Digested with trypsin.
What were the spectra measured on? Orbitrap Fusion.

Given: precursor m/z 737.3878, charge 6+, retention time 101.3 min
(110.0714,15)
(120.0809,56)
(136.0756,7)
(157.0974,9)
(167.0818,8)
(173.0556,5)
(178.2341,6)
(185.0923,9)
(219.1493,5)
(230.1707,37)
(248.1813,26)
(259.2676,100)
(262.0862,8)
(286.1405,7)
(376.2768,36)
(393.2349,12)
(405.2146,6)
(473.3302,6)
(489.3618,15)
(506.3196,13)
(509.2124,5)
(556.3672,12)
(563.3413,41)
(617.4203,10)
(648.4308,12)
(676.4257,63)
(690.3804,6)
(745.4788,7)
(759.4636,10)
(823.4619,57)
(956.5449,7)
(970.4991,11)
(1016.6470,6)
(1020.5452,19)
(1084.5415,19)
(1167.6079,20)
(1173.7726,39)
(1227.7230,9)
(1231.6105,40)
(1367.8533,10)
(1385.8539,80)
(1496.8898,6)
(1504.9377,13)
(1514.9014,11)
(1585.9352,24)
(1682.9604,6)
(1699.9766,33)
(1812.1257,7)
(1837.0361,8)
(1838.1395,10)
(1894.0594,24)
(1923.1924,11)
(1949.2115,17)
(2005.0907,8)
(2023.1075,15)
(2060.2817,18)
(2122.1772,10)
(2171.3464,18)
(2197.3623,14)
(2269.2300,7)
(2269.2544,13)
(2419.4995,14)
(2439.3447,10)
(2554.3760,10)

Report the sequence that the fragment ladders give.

The precursor ion at m/z 737.3878 carries charge 6+, so its neutral mass is 4418.283 Da.

y ions in order from the C-terminus, measured from water plus a proton (19.018):
y1 376.2768: +357.2590 = K(+229.16)
y2 489.3618: +113.0850 = L/I
y3 617.4203: +128.0585 = Q
y4 745.4788: +128.0585 = Q
y6 1173.7726: +428.2938 = a mass that would fit A + K(+229.16)
y8 1385.8539: +212.0813 = a mass that would fit D + P
y9 1514.9014: +129.0475 = E
y10 1585.9352: +71.0338 = A
y11 1699.9766: +114.0414 = N
y12 1837.0361: +137.0595 = H
y13 1894.0594: +57.0233 = G
y14 2023.1075: +129.0481 = E
y15 2122.1772: +99.0697 = V
y16 2269.2300: +147.0528 = F
y18 2439.3447: +170.1147 = a mass that would fit A + V, or G + L/I
y19 2554.3760: +115.0313 = D
Beyond the last y ion, up to the whole peptide (MH+): 1864.91 = a gap, left open

b series, read from the N-terminus, starting from a proton (1.007):
b1 393.2349: +392.2276 = Y with the terminal +229.16
b2 506.3196: +113.0847 = L/I
b3 563.3413: +57.0217 = G
b4 676.4257: +113.0844 = L/I
b5 823.4619: +147.0362 = M(+15.99)
b6 970.4991: +147.0372 = M(+15.99)
b7 1084.5415: +114.0424 = N
b8 1231.6105: +147.0690 = F

Joining the ladders at b 1231.6105 and y 2554.3760: 634.31 = a gap, left open

These steps get as far as [TMT6plex]-YLGLM[Oxidation]M[Oxidation]NF<gap 634.31>D<gap 170.1147>FVEGHNAE<gap 212.0813><gap 428.2938>QQLK[TMT6plex], leaving the gaps open. L is written for L/I.

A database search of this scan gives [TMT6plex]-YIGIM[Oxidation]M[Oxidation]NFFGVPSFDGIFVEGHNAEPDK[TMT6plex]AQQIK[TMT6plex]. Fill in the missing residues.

634.31 Da is FGVPSF, whose residues add up to 634.311.
170.1147 Da is GI, whose residues add up to 170.106.
212.0813 Da is PD, whose residues add up to 212.080.
428.2938 Da is K[TMT6plex]A, whose residues add up to 428.295.
Its calculated mass is 4418.269 Da, and the precursor gives 4418.283.

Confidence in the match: 99%
Matched peaks: y8 1385.8539, b4 676.4257, b5 823.4619, immonium F 120.0809, b3 563.3413, b8 1231.6105, y6 1173.7726, tag ion 230.1707, y1 376.2768, y11 1699.9766, y13 1894.0594, y10 1585.9352, b8-CH4SO 1167.6079, b7 1084.5415, b7-CH4SO 1020.5452, immonium H 110.0714, y2 489.3618, y14 2023.1075, b2 506.3196, a4 648.4308, b1 393.2349, y9 1514.9014, b6 970.4991, y3 617.4203, y15 2122.1772, y8-H2O 1367.8533, b5-CH4SO 759.4636, y19 2554.3760, y18 2439.3447, int PS 185.0923, int GV 157.0974, int M[Oxidation]N 262.0862, y14-H2O 2005.0907, int PS-H2O 167.0818, y12 1837.0361, y16 2269.2300, int DGI 286.1405, immonium Y 136.0756, y4 745.4788, y11-NH3 1682.9604, y9-H2O 1496.8898, int DG 173.0556